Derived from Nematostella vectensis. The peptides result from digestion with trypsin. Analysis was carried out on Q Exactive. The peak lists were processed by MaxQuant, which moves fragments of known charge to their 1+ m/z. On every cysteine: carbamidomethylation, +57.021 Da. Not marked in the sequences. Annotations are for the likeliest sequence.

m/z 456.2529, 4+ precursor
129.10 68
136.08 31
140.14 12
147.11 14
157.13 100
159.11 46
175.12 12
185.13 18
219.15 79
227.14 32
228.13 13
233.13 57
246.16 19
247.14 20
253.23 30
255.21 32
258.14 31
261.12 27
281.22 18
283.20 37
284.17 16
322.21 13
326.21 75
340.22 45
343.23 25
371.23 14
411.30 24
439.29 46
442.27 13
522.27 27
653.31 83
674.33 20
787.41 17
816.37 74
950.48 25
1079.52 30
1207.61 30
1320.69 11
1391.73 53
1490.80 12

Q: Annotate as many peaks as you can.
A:
147.11 → y1+ +K
284.17 → y2+ +H
674.33 → y5+ +NEF
787.41 → y6+ +I
950.48 → y7+ +Y
1079.52 → y8+ +E
1207.61 → y9+ +K
1320.69 → y10+ +L
1490.80 → y12+ +VA
185.13 → b2+ +AI
129.10 → y1-H2O+
157.13 → a2+
371.23 → int(LKE)
442.27 → int(ALKE)
136.08 → immonium Y

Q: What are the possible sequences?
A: AIFVALKEYINEFHK, 99%

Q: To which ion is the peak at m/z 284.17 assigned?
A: The ion at m/z 284.17 is y2+, corresponding to the last 2 residues (HK), charge 1+.